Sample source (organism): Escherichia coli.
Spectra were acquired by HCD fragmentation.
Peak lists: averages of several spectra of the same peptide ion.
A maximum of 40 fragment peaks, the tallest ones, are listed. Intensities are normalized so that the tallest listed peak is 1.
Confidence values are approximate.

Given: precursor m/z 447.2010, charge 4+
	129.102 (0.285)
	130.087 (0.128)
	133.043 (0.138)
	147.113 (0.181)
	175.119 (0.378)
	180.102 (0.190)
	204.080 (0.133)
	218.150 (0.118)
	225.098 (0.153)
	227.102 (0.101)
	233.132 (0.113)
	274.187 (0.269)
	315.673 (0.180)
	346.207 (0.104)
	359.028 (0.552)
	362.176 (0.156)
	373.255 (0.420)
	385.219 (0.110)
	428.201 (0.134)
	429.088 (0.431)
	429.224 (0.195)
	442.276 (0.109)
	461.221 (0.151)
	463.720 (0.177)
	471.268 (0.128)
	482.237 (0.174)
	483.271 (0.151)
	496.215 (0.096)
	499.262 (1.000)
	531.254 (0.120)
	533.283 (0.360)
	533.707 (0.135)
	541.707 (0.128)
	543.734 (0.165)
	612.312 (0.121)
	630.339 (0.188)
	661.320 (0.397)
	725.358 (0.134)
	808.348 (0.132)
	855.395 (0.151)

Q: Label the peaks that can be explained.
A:
147.113: y1
218.150: y2
346.207: y3
483.271: y4
612.312: y5
855.395: y7
428.201: y7²⁺
463.720: y8²⁺
385.219: b3
499.262: b4
725.358: b6
129.102: y1-H2O
130.087: y1-NH3
362.176: y6-NH3²⁺
482.237: b4-NH3
471.268: a4

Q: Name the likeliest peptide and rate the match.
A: LRDNPEC[Dioxidation]ADQEHQAK, 0.99